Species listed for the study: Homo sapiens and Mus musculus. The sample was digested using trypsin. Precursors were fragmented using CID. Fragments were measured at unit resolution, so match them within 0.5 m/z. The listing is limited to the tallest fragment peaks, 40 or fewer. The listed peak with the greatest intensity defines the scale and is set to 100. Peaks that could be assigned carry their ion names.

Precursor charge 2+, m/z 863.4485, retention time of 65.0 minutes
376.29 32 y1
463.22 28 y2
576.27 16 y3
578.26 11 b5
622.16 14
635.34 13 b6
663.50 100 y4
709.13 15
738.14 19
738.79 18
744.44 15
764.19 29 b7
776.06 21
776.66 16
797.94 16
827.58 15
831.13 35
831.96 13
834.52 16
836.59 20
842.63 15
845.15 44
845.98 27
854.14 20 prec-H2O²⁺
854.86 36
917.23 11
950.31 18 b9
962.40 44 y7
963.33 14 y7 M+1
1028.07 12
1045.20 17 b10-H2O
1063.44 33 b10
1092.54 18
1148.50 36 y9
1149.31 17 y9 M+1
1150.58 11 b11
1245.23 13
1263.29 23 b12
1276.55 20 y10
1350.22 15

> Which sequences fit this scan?
SYQAQGEGEISLSK(tmt)
Match probability: 0.99

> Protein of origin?
SH3 and multiple ankyrin repeat domains protein 1 (Shank1, D3YZU1, Mus musculus), residues 564 to 577.

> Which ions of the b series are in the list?
b5, b6, b7, b9, b10, b11 and b12.